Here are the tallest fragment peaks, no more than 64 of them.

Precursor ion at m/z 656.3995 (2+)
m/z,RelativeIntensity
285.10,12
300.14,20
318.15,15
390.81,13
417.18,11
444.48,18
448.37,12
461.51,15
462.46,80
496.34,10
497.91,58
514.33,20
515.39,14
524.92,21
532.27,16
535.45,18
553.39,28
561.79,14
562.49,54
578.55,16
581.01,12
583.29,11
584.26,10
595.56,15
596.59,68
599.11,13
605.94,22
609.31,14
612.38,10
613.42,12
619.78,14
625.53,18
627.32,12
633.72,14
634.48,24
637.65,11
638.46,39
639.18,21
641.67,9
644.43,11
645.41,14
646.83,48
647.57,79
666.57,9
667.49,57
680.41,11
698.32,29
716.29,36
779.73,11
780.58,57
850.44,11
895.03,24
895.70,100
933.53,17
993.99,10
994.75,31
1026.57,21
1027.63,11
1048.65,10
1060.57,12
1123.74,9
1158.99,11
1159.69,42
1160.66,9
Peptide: TSEVDLAK(+6.02)PLVK(+6.02)
Probability: 0.99
Modified residues: a heavy SILAC label on K8 and a heavy SILAC label on K12 | Formula: C46[13C]12H102N14O19 | Explained intensity: 60% | Protein: Programmed cell death 6-interacting protein (Pdcd6ip, Q9WU78) | Position in protein: 12-23 | Organism: Mus musculus | Precursor neutral mass: 1310.784 Da | Stretches of unproven order: P9-L10
Peak annotations:
- y(8), 895.70
- y(4), 462.46
- precursor-H2O++, 647.57
- y(5), 596.59
- y(9)++, 497.91
- y(6), 667.49
- y(7), 780.58
- y(10)++, 562.49
- b(11), 1159.69
- b(7), 716.29
- y(9), 994.75
- b(7)-H2O, 698.32
- y(11)++, 605.94
- b(3)-H2O, 300.14
- b(5)-H2O, 514.33
- y(5)-H2O, 578.55
- b(5), 532.27
- b(3), 318.15
- b(6), 645.41
- y(7)++, 390.81
- b(6)-H2O, 627.32
- y(8)++, 448.37
- b(10), 1060.57
- b(4), 417.18
- b(8), 850.44
- y(10), 1123.74
- b(11) isotope, 1160.66

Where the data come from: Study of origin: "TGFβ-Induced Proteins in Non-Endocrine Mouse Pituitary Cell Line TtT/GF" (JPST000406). Species of origin: Mus musculus. Recorded for this sample: strain: TtT/GF; material: cultured cells; silac mix: vehicle (light) and SB431542 TGFβ receptor I inhibitor (heavy); fraction: fraction 10. The peptides come from proteins digested with trypsin. Spectrometer: LTQ Orbitrap. Fragment m/z values are accurate only to about 0.5.